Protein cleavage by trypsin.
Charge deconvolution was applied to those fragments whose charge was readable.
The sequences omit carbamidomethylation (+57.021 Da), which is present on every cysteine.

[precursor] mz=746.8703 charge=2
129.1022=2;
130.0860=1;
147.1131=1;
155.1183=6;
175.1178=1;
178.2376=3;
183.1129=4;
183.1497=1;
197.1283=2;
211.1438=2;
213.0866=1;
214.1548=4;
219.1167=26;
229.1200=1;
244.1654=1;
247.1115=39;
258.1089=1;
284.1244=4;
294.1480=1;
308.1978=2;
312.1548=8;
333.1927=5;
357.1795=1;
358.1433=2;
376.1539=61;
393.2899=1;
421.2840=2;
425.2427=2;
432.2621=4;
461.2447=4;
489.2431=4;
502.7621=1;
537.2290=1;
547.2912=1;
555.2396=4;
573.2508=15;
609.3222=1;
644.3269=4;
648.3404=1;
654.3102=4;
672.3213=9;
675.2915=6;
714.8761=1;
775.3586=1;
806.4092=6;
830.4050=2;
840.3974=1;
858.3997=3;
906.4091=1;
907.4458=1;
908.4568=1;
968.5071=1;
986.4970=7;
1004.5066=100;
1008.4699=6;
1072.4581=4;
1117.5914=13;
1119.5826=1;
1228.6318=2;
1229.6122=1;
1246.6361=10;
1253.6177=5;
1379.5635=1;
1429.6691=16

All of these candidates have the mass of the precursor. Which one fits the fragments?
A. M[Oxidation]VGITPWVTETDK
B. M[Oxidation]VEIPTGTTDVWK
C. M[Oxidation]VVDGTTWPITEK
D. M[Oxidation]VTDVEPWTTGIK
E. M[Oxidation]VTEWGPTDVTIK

M[Oxidation]VEIPTGTTDVWK, choice B. b and y ions matched in the spectrum: 3 for A, 14 for B, 4 for C, 3 for D and 3 for E.

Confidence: high
Assignments: y1 at 147.1131 | y2 at 333.1927 | y3 at 432.2621 | y4 at 547.2912 | y5 at 648.3404 | y7 at 806.4092 | y8 at 907.4458 | y9 at 1004.5066 | y9^2 at 502.7621 | y10 at 1117.5914 | y11 at 1246.6361 | b2 at 247.1115 | b3 at 376.1539 | b4 at 489.2431 | y1-18 at 129.1022 | y1-17 at 130.0860 | y9-18 at 986.4970 | y11-18 at 1228.6318 | y11-17 at 1229.6122 | b2-64 at 183.1129 | b3-64 at 312.1548 | b3-18 at 358.1433 | b4-64 at 425.2427 | a2 at 219.1167 | a4 at 461.2447 | precursor-64^2 at 714.8761 | internal IP-28 at 183.1497 | internal IP at 211.1438 | internal VE at 229.1200 | internal PTGT at 357.1795 | internal PTGTTD at 573.2508 | y8+i at 908.4568